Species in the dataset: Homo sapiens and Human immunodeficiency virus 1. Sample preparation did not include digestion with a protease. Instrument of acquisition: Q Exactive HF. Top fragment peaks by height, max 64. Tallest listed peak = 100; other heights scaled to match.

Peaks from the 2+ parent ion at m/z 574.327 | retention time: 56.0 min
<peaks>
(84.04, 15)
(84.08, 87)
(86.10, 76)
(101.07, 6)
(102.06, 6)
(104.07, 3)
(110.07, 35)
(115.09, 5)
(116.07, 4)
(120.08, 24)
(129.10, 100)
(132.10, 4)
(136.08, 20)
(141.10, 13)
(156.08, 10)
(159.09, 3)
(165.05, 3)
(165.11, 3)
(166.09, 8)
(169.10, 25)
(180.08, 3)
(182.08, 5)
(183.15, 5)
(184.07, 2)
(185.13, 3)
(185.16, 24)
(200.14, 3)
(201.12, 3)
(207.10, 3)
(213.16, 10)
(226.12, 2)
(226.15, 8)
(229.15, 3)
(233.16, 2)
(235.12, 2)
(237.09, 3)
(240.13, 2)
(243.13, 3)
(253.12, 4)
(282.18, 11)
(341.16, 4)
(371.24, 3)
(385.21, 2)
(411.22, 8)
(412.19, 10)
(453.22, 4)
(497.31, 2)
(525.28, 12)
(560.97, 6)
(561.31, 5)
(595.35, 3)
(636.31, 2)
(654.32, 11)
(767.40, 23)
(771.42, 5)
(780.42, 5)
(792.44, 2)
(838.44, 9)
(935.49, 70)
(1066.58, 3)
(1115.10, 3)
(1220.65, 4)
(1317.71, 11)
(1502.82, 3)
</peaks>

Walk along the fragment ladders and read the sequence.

In neutral form, the 2+ precursor at m/z 574.327 has a mass of 1146.639 Da.

With water plus a proton (19.018) as the starting point, the y ladder from the C-terminus reads:
y1 156.08: +137.06 = H
y3 341.16: +185.08 = a gap that fits A + N, or G + Q (order open)
y4 412.19: +71.03 = A
y5 525.28: +113.09 = L/I
y6 654.32: +129.04 = E
y7 767.40: +113.08 = L/I
y8 838.44: +71.04 = A
y9 935.49: +97.05 = P
Intact peptide (MH+) less the final y ion: 212.16 = a gap that fits L/I + V (order open)

Putting the steps together: <gap 212.16>PALELA<gap 185.08>H. This is not a full sequence. L = Leu or Ile.

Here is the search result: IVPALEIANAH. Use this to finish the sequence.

The gap of 212.16 is IV, calculated 212.152.
The gap of 185.08 is NA, calculated 185.080.
The peptide's calculated mass is 1146.640 Da.

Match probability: 99%
Peak annotations:
ion	m/z
Imm-E-18	84.04
Imm-L/I	86.10
Imm-E	102.06
Imm-H	110.07
y1	156.08
a2	185.16
b2	213.16
PAL internal	282.18
y3	341.16
PALE internal	411.22
y4	412.19
y5	525.28
PALEIA internal	595.35
y6-18	636.31
y6	654.32
y7	767.40
y8	838.44
y9	935.49